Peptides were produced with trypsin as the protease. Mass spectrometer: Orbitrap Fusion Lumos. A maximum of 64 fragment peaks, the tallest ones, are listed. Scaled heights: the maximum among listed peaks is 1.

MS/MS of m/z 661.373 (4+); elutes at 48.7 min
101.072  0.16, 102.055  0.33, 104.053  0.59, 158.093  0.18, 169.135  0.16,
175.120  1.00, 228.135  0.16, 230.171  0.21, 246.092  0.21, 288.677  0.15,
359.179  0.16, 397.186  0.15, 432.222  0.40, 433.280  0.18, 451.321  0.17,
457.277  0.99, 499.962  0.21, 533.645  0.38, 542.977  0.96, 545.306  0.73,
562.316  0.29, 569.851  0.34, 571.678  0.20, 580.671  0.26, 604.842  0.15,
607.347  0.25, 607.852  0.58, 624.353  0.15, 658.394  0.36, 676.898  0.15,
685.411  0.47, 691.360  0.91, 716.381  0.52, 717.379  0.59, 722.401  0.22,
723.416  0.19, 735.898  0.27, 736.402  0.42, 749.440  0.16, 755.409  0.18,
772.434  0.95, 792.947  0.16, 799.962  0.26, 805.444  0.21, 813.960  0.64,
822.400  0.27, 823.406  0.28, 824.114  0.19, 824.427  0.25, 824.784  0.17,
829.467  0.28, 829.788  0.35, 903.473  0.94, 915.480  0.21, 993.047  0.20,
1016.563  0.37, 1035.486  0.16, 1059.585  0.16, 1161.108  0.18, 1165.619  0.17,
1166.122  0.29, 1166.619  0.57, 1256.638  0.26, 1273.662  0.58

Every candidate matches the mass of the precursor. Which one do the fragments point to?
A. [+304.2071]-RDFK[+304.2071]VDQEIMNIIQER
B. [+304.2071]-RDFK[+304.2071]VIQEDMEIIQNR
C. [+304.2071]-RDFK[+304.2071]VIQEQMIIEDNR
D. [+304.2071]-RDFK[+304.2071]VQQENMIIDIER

[+304.2071]-RDFK[+304.2071]VDQEIMNIIQER (A).

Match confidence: 0.99
Annotated peaks: immonium Q at 101.07, immonium E at 102.06, immonium M at 104.05, y1-NH3 at 158.09, y1 at 175.12, internal NI at 228.14, internal MN at 246.09, b2++ at 288.68, internal IMN at 359.18, y3 at 432.22, b6+++ at 457.28, b7+++ at 499.96, b8+++ at 542.98, y4 at 545.31, b4-NH3++ at 569.85, b9+++ at 580.67, b10+++ at 624.35, y5 at 658.39, b6-NH3++ at 676.90, b6++ at 685.41, b3 at 723.42, b7++ at 749.44, y6-NH3 at 755.41, y6 at 772.43, b8-NH3++ at 805.44, b8++ at 813.96, y7 at 903.47, b11++ at 993.05, y8 at 1016.56, y10-NH3 at 1256.64, y10 at 1273.66
Further peaks fit a co-eluting peptide: [+304.2071]-GAEEMETVIPVDVMR/3 at m/z 660.68, with b3 at 562.32, b4 at 691.36, y6 at 716.38, b5 at 822.40, y7 at 829.47